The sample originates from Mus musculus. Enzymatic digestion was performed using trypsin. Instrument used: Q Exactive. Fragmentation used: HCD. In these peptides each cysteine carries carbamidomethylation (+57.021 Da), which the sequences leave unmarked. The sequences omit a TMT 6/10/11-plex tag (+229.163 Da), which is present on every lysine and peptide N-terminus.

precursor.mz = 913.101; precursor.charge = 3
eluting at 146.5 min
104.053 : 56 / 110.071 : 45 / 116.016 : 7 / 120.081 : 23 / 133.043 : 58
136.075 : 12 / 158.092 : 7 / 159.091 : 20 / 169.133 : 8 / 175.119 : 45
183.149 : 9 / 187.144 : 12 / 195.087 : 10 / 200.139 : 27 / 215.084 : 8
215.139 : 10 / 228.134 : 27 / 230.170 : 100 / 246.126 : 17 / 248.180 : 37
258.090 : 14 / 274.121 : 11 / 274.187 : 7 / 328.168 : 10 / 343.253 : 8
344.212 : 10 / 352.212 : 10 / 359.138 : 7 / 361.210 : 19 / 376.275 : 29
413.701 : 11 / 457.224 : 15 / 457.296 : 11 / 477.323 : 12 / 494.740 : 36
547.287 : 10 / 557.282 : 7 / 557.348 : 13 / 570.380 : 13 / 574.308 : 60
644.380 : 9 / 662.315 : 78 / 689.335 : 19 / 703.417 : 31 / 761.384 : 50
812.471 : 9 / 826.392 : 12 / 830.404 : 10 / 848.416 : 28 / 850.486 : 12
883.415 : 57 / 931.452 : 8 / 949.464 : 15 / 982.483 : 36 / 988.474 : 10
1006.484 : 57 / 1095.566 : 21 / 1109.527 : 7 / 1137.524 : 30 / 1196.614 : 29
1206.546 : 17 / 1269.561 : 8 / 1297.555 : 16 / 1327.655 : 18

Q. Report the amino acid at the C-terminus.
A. The residue is arginine (R).

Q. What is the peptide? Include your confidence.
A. MWDVSTGMCLMTLVGHDNWVR (99%)

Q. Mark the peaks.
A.
104.053 imm. M
110.071 imm. H
133.043 imm. C(cam)
158.092 y1-NH3
159.091 imm. W
175.119 y1
187.144 int. TL-CO
195.087 int. GH
215.139 int. TL
230.170 intact tag
246.126 int. CL-CO
274.121 int. CL
274.187 y2
361.210 b1
413.701 y6++
547.287 b2
557.282 y4-NH3
574.308 y4
662.315 b3
689.335 y5
761.384 b4
826.392 y6
830.404 b5-H2O
848.416 b5
883.415 y7
931.452 b6-H2O
949.464 b6
982.483 y8
988.474 b7-H2O
1006.484 b7
1095.566 y9
1109.527 a8
1137.524 b8
1196.614 y10
1269.561 a9
1297.555 b9
1327.655 y11

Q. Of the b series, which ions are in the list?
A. b1, b2, b3, b4, b5, b6, b7, b8 and b9.

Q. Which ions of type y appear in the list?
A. y1, y2, y4, y5, y6, y7, y8, y9, y10 and y11.

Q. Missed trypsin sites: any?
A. None present.